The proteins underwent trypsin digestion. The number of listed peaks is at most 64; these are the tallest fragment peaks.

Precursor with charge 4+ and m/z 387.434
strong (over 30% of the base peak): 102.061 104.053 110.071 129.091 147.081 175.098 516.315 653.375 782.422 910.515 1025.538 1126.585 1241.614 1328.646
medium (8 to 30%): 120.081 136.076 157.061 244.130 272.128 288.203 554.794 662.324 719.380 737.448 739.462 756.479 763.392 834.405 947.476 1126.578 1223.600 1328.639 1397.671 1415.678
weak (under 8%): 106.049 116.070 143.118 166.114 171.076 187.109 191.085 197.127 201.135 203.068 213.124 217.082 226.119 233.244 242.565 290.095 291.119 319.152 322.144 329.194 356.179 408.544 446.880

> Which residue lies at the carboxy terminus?
R, that is, arginine.

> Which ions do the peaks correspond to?
288.203 y2; 516.315 y4; 653.375 y5; 782.422 y6; 910.515 y7; 1025.538 y8; 1126.585 y9; 1241.614 y10; 1328.646 y11; 1415.678 y12; 554.794 y9-H2O++; 1223.600 y10-H2O; 1397.671 y12-H2O; 191.085 a2; 203.068 int SD; 217.082 int DT; 244.130 int DK; 104.053 Imm-M; 110.071 Imm-H

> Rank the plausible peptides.
MSSDTDKEHEVIR
Assignment confidence: near certain, 99%

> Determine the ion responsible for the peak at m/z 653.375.
Ion y5 is the peak at m/z 653.375: the last 5 residues (HEVIR), charge 1+.